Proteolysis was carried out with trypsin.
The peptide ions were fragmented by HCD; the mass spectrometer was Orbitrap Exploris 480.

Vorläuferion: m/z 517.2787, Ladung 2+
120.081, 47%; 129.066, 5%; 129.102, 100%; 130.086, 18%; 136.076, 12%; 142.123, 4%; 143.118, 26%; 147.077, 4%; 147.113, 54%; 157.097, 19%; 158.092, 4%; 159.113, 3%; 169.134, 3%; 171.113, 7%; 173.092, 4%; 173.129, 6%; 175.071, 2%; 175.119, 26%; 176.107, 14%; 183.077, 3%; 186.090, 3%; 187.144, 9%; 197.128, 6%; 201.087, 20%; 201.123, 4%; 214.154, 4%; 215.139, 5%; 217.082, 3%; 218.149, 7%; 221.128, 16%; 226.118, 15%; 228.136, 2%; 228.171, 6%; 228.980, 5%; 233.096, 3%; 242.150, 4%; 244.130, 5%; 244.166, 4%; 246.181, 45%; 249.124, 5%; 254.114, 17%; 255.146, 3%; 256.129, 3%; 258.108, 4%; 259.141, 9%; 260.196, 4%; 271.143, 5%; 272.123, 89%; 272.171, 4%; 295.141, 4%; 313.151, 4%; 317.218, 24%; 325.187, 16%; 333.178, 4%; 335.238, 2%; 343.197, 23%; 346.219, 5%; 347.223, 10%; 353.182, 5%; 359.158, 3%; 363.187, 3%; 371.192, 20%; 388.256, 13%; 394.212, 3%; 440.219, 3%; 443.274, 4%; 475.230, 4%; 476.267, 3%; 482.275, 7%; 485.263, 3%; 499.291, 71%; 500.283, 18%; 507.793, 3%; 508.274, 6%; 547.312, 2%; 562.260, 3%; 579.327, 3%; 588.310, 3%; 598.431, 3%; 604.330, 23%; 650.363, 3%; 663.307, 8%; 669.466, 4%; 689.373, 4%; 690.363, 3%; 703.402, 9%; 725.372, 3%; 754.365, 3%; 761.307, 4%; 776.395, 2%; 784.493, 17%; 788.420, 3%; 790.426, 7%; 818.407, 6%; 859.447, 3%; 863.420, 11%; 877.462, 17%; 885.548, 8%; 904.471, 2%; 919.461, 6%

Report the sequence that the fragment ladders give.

For the precursor at m/z 517.2787 in charge state 2+, the neutral mass is 1032.543 Da.

y ladder, starting at 19.018 for water plus a proton, read from the C-terminus:
y1 147.113: +128.095 = K
y2 246.181: +99.068 = V
y3 347.223: +101.042 = T
y4 476.267: +129.044 = E
y5 547.312: +71.045 = A
y6 604.330: +57.018 = G
y7 703.402: +99.072 = V
y8 790.426: +87.024 = S
y9 877.462: +87.036 = S
MH+ minus the last y ion: 156.09 = a mass that would fit R, or G + V

Reading the b ions from the N-terminus, with a proton (1.007) as the start:
b 157.097: +156.090 = a mass that would fit R, or G + V
b 244.130: +87.033 = S

That gives <156.090>SSVGAETVK; these steps do not settle the rest.

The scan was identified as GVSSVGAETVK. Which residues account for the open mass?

156.090 = GV (calculated 156.090)
Calculated mass 1032.545 Da; observed 1032.543 Da.

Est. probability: 0.99
Peaks accounted for:
a2: 129.102
y1-NH3: 130.086
y1: 147.113
b2: 157.097
b3-H2O: 226.118
internal VGA: 228.136
y2-H2O: 228.171
b3: 244.130
y2: 246.181
internal GAE: 258.108
b4-H2O: 313.151
y7-H2O^2+: 343.197
y3: 347.223
internal GAET: 359.158
y4: 476.267
precursor-H2O^2+: 508.274
y5: 547.312
y6: 604.330
y7: 703.402
y8: 790.426
y9-H2O: 859.447
y9: 877.462